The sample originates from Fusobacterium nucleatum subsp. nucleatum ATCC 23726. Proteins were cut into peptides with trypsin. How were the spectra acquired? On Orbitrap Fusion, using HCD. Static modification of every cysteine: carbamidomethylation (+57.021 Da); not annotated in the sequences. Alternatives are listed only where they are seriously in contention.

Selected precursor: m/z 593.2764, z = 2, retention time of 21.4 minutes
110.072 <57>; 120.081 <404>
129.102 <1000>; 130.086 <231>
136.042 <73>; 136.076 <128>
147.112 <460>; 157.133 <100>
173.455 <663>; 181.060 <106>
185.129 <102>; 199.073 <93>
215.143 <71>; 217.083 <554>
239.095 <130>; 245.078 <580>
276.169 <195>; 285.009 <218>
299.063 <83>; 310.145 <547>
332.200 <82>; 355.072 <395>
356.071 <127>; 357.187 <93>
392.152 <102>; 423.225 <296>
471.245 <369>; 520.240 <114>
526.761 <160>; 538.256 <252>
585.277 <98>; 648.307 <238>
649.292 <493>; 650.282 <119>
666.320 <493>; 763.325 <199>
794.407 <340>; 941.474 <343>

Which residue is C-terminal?
Residue: lysine (K).

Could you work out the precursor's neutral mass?
1184.538 Da, i.e. (m/z − 1.00728) × 2.

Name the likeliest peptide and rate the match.
  DEFKQDLM[+31.9898]K (strong)

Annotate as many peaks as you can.
120.08,imm(F)
129.10,y(1)-H2O
130.09,y(1)-NH3
147.11,y(1)
217.08,a(2)
245.08,b(2)
276.17,int. FK
310.15,y(2)
392.15,b(3)
423.23,y(3)
471.25,y(7)^2
520.24,b(4)
526.76,y(8)-H2O^2
538.26,y(4)
648.31,b(5)
649.29,y(5)-NH3
666.32,y(5)
763.33,b(6)
794.41,y(6)
941.47,y(7)

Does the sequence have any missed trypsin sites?
Count: 1. Location: after K4.